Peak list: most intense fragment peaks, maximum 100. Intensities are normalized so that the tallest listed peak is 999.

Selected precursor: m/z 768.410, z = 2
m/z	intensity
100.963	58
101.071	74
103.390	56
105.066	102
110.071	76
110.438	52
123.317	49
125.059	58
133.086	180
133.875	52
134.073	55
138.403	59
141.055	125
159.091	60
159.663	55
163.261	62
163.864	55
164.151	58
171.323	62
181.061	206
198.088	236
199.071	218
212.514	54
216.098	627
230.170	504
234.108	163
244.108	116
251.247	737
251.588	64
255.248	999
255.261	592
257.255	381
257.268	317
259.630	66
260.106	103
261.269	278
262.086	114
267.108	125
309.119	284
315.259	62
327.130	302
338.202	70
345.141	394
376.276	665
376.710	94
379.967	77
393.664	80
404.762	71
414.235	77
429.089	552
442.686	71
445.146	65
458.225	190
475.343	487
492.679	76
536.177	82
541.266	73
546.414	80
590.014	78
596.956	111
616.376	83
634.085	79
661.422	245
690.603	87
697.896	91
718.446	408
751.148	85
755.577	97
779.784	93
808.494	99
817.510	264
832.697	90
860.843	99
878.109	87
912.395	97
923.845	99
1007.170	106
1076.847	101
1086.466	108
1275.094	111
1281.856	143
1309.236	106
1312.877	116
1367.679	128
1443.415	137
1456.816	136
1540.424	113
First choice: [Acetyl]-SSQITC[Carbamidomethyl]VGWVK[TMT6plex]
Certainty: confident, 99%
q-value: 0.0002
Measured neutral mass: 1534.805 Da
Assigned peaks: y1 376.276; intact tag 230.170; y2 475.343; y4 718.446; b3 345.141; b3-H2O 327.130; y5 817.510; y3 661.422; b2-H2O 199.071; b4 458.225; imm Q 101.071; b5-H2O 541.266; imm W 159.091

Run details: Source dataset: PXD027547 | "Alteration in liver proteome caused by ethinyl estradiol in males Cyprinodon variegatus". Species sampled: Cyprinodon variegatus. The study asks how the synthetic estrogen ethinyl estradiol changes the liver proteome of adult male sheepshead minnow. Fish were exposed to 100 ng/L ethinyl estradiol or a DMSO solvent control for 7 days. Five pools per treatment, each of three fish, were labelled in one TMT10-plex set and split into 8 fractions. Experimental condition: run type: fraction series; material: liver; sex: male; TMT mix: 5 ethinyl estradiol 100 ng/L pools and 5 solvent control (DMSO) pools; time: 7 days exposure. Digest: trypsin. For these measurements the instrument was LTQ Orbitrap Elite.